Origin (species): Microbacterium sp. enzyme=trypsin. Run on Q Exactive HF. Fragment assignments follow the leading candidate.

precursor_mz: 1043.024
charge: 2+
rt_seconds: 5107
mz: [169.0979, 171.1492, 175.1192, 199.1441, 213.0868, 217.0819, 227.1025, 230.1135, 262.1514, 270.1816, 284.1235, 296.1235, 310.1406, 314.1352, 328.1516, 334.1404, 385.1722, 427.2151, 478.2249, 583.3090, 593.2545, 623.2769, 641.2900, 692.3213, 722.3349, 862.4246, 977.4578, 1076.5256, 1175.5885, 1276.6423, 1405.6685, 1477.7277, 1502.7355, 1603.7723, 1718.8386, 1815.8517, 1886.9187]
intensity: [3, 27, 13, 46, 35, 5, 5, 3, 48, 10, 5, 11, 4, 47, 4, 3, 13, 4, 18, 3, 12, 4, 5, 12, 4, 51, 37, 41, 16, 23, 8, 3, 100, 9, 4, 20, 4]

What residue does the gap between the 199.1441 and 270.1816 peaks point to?
Delta = 71.0375; match: alanine (A) (residue mass 71.0371).

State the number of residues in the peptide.
The peptide is 20 residues long.

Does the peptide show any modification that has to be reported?
The answer is no.

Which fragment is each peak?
[(169.0979, "int AP"), (171.1492, "a2"), (175.1192, "y1"), (199.1441, "b2"), (213.0868, "int PD"), (217.0819, "int DT"), (227.1025, "int PE"), (262.1514, "y2"), (270.1816, "b3"), (284.1235, "int APD"), (296.1235, "int PDT-18"), (310.1406, "int TPE-18"), (314.1352, "int PDT"), (328.1516, "int TPE"), (385.1722, "int APDT"), (478.2249, "y4"), (583.3090, "b6"), (593.2545, "y5"), (692.3213, "y6"), (862.4246, "y8"), (977.4578, "y9"), (1076.5256, "y10"), (1175.5885, "y11"), (1276.6423, "y12"), (1405.6685, "y13"), (1502.7355, "y14"), (1603.7723, "y15"), (1815.8517, "y17"), (1886.9187, "y18")]

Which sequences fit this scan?
VVAPDTPETVVDGLVDTDSR
Match confidence: secure, 99%

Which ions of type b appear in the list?
b2, b3 and b6.